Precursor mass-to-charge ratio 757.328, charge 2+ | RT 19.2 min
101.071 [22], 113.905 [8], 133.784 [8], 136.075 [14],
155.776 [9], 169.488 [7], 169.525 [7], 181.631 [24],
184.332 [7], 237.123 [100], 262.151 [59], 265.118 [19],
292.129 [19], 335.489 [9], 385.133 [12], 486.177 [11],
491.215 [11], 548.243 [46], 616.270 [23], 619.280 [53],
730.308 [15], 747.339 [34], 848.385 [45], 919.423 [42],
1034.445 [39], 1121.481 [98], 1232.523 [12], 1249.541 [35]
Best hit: TYQSDATQAGGGDSR (very high)
PTMs: none | Formula: C59H92N20O27 | Monoisotopic mass: 1512.6441 Da | Bonds covered: 9 of 14 | Peptide ends: one end was not made by the enzyme | Stretches of unproven order: T1-Y2, G10-D13, S14-R15
Marked peaks: 262.151: y2, 548.243: y6, 619.280: y7, 747.339: y8, 848.385: y9, 919.423: y10, 1034.445: y11, 1121.481: y12, 1249.541: y13, 265.118: b2, 730.308: y8-NH3, 1232.523: y13-NH3, 616.270: y13-H2O++, 237.123: a2, 292.129: internal YQ, 101.071: immonium Q, 136.075: immonium Y

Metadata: The sample comes from Arabidopsis thaliana. Conditions of this sample: genotype: DCS2 overexpression (YFP tag); treatment: immunoprecipitation bait DCS2 (YFP tag). The proteins were cleaved with trypsin. Fragmentation was carried out by HCD, with Orbitrap Fusion as the instrument.